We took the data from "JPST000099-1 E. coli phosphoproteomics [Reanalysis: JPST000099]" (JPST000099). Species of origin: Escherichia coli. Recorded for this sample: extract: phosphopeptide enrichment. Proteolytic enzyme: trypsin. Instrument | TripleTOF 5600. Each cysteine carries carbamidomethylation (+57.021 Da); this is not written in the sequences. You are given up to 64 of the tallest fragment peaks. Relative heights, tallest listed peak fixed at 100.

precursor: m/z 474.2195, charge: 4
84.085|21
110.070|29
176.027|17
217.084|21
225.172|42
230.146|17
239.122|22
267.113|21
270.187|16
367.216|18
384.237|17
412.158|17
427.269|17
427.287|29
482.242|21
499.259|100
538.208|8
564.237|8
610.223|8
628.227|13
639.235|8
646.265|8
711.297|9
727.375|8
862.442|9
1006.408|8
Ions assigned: 499.259: b4; 110.070: H immonium; 482.242: b4-NH3; 367.216: b3-NH3; 384.237: b3; 230.146: y2-CH4SO; 270.187: b2; 538.208: y4; 727.375: b6
Candidate sequences:
1. RLNDVEYHESIDEM[Oxidation]K - very likely
Modifications: oxidation on M14; Elemental formula: C79H124N22O30S; Calculated monoisotopic mass: 1892.8574 Da; Error: -4.5 ppm; Explained intensity: 46%; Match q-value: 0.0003; From protein: Bacterioferritin (bfr, P0ABD3); Precursor neutral mass: 1892.849 Da; Residues whose order the peaks leave open: R1-L2, V5-E6, Y7-I11, D12-K15